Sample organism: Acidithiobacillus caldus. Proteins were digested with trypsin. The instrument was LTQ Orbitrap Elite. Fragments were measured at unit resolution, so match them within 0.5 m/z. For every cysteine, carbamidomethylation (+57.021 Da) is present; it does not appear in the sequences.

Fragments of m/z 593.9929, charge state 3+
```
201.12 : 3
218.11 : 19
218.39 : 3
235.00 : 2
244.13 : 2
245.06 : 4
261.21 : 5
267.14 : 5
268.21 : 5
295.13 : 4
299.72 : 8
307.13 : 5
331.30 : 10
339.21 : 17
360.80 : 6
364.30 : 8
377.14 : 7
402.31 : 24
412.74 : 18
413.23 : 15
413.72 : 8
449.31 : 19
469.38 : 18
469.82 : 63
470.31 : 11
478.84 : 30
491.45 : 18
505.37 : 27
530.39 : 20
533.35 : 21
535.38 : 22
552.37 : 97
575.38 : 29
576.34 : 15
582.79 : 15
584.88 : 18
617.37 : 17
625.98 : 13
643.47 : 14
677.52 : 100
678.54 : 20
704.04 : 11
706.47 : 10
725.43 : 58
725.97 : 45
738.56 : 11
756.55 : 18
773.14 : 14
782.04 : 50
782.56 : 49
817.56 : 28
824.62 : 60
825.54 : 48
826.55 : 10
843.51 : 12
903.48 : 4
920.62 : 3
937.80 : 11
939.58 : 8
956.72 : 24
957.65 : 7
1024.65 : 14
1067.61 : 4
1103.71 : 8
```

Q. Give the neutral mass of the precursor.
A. 1778.957 Da, from (m/z − 1.00728) × 3.

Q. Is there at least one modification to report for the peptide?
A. No, none to report.

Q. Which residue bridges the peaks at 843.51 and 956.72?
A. Gap 113.21: leucine or isoleucine (L/I), residue mass 113.08.

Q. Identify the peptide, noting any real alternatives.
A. QGLENTLSLFFQALAK
Match confidence: 99%
Other candidates: -

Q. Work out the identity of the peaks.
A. y(2) = 218.11 | y(3) = 331.30 | y(4) = 402.31 | y(5) = 530.39 | y(6) = 677.52 | y(7) = 824.62 | y(8) = 937.80 | y(8)++ = 469.38 | y(9) = 1024.65 | b(6) = 643.47 | b(7) = 756.55 | b(8) = 843.51 | b(9) = 956.72 | b(9)++ = 478.84 | b(10) = 1103.71 | b(10)++ = 552.37 | b(11)++ = 625.98 | b(13)++ = 725.43 | b(14)++ = 782.04 | y(8)-NH3 = 920.62 | b(7)-H2O = 738.56 | b(14)-H2O++ = 773.14 | b(8)-H2O++ or y(7)++ = 413.23 | b(15)++ or y(15)-H2O++ = 817.56 | y(6) isotope = 678.54 | b(9) isotope = 957.65

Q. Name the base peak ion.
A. The signal at m/z 677.52 corresponds to y(6), namely the last 6 residues (FQALAK), charge 1+.

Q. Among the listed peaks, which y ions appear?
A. y2, y3, y4, y5, y6, y7, y8 and y9.

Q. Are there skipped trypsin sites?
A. No missed cleavages.